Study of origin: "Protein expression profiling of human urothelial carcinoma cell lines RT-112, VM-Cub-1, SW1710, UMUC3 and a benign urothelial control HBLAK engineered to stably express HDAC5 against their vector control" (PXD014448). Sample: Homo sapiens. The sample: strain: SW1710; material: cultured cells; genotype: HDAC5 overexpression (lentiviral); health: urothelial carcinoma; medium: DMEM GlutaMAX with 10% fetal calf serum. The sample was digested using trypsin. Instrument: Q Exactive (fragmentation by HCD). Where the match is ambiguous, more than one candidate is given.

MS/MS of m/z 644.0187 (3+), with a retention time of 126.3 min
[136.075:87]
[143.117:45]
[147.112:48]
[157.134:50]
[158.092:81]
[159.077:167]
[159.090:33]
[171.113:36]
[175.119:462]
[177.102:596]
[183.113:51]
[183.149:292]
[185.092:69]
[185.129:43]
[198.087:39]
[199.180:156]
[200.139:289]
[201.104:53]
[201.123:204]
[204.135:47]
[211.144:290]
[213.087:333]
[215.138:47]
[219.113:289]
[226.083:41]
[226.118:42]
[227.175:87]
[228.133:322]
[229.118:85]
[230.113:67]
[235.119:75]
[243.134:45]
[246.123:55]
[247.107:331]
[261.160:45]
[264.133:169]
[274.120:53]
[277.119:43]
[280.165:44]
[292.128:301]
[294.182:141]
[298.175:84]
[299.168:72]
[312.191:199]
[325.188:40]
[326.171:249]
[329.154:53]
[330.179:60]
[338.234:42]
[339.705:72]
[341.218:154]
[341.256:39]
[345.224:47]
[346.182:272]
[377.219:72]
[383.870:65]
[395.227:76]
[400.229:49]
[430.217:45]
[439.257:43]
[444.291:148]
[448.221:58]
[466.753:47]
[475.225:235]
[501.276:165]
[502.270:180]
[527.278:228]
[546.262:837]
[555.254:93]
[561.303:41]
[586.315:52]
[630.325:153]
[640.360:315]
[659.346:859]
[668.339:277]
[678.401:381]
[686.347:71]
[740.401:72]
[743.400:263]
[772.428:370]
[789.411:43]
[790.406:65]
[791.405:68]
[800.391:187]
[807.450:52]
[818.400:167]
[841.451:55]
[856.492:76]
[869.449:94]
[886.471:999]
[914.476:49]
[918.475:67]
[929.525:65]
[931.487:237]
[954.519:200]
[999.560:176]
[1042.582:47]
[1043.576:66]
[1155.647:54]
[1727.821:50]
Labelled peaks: 886.471 -> y8; 659.346 -> y6; 546.262 -> y5; 177.102 -> a1; 175.119 -> y1; 772.428 -> y7; 228.133 -> NL internal; 292.128 -> b2; 183.149 -> PL-28 internal; 211.144 -> PL internal; 200.139 -> NL-28 internal; 346.182 -> y3; 931.487 -> b8; 475.225 -> y4; 527.278 -> PLTTN internal; 312.191 -> PLT internal; 800.391 -> b7-18; 502.270 -> b4; 999.560 -> y9; 264.133 -> a2; 818.400 -> b7; 199.180 -> LI-28 internal; 341.218 -> NLI internal; 294.182 -> PLT-18 internal; 869.449 -> y8-17; 227.175 -> LI internal; 298.175 -> SPL internal; 158.092 -> y1-17; 686.347 -> b6-18; 185.092 -> SP internal; 790.406 -> a7; 330.179 -> y6^2; 274.120 -> b2-18; 329.154 -> y3-17; 157.134 -> LA-28 internal; 215.138 -> LT internal; 280.165 -> SPL-18 internal; 185.129 -> LA internal
Peptide: (+57.02)-FSPLTTNLINLLAENGR, medium, 65%
Measured neutral mass: 1929.034 Da